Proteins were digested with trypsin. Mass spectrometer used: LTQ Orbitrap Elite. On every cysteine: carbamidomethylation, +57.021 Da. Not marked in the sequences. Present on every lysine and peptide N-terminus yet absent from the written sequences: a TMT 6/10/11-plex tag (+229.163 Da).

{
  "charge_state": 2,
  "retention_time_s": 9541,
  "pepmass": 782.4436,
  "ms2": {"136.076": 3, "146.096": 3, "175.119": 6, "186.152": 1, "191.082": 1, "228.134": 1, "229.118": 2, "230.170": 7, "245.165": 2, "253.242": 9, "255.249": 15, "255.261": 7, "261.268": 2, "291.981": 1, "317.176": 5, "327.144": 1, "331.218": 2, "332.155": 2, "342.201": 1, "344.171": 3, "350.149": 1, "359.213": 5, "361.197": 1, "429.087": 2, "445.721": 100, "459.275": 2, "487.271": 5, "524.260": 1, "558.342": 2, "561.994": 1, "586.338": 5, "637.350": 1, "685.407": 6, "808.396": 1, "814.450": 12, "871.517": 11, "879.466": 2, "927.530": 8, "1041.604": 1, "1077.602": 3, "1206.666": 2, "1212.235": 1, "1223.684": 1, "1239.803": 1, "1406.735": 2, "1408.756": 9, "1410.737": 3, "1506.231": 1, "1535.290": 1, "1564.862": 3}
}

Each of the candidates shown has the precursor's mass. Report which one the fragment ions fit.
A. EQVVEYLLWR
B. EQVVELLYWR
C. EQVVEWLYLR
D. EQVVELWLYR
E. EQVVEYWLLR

The answer is B.

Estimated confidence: 0.99
Peak assignments:
ion	m/z
y1	175.119
y2	361.197
y3	524.260
y4	637.350
y6	879.466
y8	1077.602
b1	359.213
b2	487.271
b3	586.338
b4	685.407
b5	814.450
b6	927.530
y2-NH3	344.171
a1	331.218
a2	459.275
a3	558.342
int VEL	342.201
Imm-Y	136.076
intact tag	230.170